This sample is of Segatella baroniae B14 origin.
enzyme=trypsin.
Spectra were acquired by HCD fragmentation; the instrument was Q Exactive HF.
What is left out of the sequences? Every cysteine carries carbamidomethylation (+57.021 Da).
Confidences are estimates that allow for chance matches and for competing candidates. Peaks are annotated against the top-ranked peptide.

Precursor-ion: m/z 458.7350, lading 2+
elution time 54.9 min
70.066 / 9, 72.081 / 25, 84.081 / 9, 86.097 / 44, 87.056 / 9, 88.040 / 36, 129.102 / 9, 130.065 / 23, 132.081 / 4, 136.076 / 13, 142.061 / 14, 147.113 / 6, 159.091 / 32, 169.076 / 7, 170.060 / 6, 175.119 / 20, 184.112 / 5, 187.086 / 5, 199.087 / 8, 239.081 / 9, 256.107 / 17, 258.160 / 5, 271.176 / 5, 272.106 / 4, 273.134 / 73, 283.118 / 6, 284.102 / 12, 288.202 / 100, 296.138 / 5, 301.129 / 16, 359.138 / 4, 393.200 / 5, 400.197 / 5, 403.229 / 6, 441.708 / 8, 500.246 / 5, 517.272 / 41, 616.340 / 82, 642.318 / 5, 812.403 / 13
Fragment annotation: y1 (175.119); y2 (288.202); y3 (403.229); y4 (517.272); y5 (616.340); b2 (301.129); b3 (400.197); y2-17 (271.176); y4-17 (500.246); y6-17(2+) (393.200); b2-18 (283.118); b2-17 (284.102); a1 (87.056); a2 (273.134); V immonium (72.081); L/I immonium (86.097); D immonium (88.040); W immonium (159.091)
What it could be:
1. NWVNDLR, 0.99
Modifications: none; Molecular formula: C40H61N13O12; Monoisotopic mass: 915.4563 Da; Precursor mass error: -0.9 ppm; Intensity explained: 73%; Backbone bonds with an ion: 5 of 6; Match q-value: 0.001; Taxon: Segatella baroniae; Neutral mass: 915.455 Da; Specificity: one end was not made by the enzyme